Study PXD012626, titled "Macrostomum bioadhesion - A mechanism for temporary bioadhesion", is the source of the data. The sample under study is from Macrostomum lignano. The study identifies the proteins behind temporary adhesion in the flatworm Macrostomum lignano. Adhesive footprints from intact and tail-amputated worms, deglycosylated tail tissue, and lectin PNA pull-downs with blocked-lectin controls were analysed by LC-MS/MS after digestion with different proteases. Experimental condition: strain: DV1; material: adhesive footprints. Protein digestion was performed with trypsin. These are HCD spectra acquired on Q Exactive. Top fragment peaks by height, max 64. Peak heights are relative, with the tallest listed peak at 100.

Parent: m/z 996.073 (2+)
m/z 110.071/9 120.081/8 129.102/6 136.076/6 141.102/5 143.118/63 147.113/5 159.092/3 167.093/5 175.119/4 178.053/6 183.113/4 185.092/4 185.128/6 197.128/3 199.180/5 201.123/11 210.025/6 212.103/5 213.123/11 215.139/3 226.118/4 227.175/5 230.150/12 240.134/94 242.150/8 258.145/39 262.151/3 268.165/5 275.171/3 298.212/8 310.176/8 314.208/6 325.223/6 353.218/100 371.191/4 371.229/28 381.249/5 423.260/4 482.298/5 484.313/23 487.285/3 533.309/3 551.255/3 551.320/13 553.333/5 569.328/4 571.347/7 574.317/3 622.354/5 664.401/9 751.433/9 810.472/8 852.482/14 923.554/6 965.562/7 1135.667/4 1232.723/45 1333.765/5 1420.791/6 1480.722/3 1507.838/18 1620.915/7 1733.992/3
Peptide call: [+57.0215]-LSIISSTPGLITSIQLYK
Reliability: 70%
Not ruled out: something else, 30%
Observed mass: 1990.131 Da
Annotated peaks:
147.113  y1
310.176  y2
423.260  y3
551.320  y4
664.401  y5
751.433  y6
852.482  y7
965.562  y8
1135.667  y10
1232.723  y11
1333.765  y12
1420.791  y13
1507.838  y14
1620.915  y15
1733.992  y16
258.145  b2
371.229  b3
484.313  b4
571.347  b5
129.102  y1-18
533.309  y4-18
240.134  b2-18
353.218  b3-18
553.333  b5-18
143.118  a1
230.150  a2
183.113  SI-18 internal
197.128  IT-18 internal
199.180  II-28 internal
201.123  SI internal
215.139  IT internal
227.175  II internal
242.150  IQ internal
268.165  PGL internal
314.208  SII internal
381.249  PGLI internal
482.298  PGLIT internal
569.328  PGLITS internal
136.076  imm(Y)